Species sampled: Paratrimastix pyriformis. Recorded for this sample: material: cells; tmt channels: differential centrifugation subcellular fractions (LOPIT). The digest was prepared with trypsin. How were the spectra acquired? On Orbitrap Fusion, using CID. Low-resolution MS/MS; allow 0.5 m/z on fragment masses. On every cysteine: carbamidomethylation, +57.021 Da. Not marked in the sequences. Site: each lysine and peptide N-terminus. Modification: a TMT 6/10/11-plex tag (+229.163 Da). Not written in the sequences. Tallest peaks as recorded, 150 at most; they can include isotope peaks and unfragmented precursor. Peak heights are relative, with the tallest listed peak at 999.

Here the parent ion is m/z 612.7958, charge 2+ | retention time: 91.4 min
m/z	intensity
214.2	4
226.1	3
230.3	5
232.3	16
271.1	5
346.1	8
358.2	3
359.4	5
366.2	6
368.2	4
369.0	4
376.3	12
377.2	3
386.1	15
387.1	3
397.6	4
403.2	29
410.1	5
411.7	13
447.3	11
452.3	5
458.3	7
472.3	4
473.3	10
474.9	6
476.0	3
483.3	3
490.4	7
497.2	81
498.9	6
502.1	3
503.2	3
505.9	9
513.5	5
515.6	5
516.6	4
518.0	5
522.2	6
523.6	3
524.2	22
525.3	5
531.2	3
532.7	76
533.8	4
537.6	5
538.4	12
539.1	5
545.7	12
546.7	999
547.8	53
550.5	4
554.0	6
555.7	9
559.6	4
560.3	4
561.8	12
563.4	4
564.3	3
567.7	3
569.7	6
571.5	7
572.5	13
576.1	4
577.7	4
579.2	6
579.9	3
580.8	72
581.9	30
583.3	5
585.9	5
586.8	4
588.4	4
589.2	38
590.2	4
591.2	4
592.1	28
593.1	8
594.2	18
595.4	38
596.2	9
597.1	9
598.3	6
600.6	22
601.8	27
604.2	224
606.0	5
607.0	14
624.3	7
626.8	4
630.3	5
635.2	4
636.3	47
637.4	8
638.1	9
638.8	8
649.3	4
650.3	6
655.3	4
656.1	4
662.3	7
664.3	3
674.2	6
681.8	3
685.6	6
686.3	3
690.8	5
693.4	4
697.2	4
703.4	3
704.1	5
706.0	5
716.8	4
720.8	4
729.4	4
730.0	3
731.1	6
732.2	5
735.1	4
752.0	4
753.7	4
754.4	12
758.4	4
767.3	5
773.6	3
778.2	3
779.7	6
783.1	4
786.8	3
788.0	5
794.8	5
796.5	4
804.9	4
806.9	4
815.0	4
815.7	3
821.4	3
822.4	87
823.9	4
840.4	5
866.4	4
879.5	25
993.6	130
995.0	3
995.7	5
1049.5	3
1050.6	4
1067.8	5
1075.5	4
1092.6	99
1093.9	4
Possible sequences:
#1 ENYWGNVN (high)
Molecular formula: C52[13C]4H78N13[15N]O17
Error: -0.3 ppm
Share of listed intensity explained: 24%
Bonds covered: 5 of 7
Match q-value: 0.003
Organism: Paratrimastix pyriformis
Specificity: one end was not made by the enzyme
Order taken from the database: E1-Y3
Ions assigned: {"403.2": "y4", "589.2": "y5", "590.2": "y5 isotope", "604.2": "parent-H2O(2+)", "636.3": "b3", "637.4": "b3 isotope", "822.4": "b4", "879.5": "b5", "993.6": "b6", "1092.6": "b7"}